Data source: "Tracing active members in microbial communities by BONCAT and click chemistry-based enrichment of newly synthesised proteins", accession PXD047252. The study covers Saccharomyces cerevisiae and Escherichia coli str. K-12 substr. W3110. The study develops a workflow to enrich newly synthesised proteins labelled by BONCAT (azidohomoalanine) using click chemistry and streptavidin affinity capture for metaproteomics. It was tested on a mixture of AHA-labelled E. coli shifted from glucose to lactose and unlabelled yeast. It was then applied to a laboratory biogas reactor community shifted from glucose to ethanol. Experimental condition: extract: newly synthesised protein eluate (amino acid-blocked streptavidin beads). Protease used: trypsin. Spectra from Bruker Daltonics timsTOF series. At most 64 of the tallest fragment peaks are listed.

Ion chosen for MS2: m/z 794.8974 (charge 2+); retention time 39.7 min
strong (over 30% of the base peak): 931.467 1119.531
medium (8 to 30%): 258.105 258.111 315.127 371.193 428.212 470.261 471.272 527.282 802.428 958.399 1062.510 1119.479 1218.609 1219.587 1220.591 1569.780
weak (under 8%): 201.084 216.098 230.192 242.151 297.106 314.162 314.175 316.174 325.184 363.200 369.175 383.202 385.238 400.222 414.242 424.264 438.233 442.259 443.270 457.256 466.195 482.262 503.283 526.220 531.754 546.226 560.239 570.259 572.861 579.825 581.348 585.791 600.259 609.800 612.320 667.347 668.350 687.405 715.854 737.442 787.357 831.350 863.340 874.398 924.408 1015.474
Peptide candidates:
1) GAELVGMEDLADQIK (99%)
Monoisotopic mass: 1587.7814 Da | Cleavages seen: 9 of 14 | From protein: Large ribosomal subunit protein uL1 (rplA, P0A7L2) | Taxon: Escherichia coli
Assigned peaks:
ion	m/z
y4	503.283
y6	687.405
y7	802.428
y8	931.467
y9	1062.510
y9(2+)	531.754
y10	1119.531
y11	1218.609
y11(2+)	609.800
b3	258.111
b4	371.193
b5	470.261
b6	527.282
b8	787.357
b10	1015.474
internal-QI	242.151
internal-ADQ	315.127
internal-LADQ	428.212